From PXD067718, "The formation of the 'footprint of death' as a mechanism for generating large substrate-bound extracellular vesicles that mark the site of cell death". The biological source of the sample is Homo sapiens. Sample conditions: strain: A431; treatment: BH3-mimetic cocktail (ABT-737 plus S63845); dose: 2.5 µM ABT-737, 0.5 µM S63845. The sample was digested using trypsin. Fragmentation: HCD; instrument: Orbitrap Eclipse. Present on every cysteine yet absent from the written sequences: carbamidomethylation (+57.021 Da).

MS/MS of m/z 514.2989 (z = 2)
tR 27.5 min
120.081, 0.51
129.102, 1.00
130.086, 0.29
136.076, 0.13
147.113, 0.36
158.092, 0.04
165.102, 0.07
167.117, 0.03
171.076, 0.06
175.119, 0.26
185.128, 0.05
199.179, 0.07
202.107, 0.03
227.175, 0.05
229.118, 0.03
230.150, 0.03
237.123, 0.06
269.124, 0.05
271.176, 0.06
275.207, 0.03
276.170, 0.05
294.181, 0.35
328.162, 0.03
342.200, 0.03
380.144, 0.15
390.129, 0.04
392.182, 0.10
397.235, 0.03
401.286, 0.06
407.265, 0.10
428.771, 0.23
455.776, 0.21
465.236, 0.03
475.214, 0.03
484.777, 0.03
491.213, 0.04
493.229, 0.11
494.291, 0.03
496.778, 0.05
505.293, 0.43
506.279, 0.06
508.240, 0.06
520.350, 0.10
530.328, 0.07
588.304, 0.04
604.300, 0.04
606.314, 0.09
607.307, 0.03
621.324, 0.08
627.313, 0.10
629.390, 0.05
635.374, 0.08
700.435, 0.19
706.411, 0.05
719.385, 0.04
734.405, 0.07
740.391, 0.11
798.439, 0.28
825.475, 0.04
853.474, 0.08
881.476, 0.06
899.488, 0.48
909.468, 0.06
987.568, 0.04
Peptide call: none found
Measured neutral mass: 1026.583 Da